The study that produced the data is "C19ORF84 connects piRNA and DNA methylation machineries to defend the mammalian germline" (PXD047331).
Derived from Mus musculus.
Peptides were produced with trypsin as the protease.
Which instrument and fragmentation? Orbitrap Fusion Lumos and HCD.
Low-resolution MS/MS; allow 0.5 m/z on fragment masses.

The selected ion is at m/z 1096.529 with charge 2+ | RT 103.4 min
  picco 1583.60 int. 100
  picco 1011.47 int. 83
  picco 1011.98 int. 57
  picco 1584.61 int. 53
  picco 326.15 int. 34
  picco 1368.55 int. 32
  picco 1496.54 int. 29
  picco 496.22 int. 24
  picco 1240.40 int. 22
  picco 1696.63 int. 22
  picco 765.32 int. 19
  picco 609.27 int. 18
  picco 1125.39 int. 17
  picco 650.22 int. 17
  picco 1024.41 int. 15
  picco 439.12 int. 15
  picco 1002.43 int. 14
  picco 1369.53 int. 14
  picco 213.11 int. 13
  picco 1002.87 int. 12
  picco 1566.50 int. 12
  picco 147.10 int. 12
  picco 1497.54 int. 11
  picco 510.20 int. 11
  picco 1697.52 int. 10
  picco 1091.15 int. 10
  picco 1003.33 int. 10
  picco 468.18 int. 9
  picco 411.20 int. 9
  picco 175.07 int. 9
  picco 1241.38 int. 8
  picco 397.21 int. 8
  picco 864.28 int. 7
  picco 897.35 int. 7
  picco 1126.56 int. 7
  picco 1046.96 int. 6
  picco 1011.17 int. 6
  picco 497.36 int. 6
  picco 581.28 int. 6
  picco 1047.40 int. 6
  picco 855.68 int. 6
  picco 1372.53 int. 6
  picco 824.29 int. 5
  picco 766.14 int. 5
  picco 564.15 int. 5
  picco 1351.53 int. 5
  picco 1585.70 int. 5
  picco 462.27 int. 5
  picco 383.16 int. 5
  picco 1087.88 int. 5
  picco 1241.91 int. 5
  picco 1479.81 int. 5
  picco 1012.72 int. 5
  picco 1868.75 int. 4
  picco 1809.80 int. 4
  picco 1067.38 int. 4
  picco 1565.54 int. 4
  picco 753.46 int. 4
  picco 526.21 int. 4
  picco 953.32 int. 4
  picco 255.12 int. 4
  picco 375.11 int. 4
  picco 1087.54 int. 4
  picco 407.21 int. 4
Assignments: 175.07: y1, 375.11: y3, 462.27: y4, 650.22: y6, 765.32: y7, 864.28: y8, 1024.41: y9, 1125.39: y10, 1240.40: y11, 1368.55: y12, 1496.54: y13, 1583.60: y14, 1696.63: y15, 1809.80: y16, 1011.47: y18++, 1046.96: y19++, 383.16: b4, 496.22: b5, 609.27: b6, 824.29: b8, 1067.38: b10, 1351.53: y12-NH3, 1565.54: y14-H2O, 1566.50: y14-NH3, 1002.43: y18-H2O++, 468.18: a5, 581.28: a6, 1087.54: prec-H2O++, 497.36: b5 isotope, 766.14: y7 isotope, 1126.56: y10 isotope, 1241.38: y11 isotope, 1369.53: y12 isotope, 1497.54: y13 isotope, 1584.61: y14 isotope, 1697.52: y15 isotope
Best candidate: VAPDLISQQDTC[+57.0215]VDSTSSLR (near certain, 99%)
Modifications: carbamidomethylation on C12
Formula: C89H150N26O36S
Share of listed intensity explained: 69%
Cleavages seen: 16 of 19
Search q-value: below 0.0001
Order not shown by the fragments: P3-D4, S15-T16, S18-L19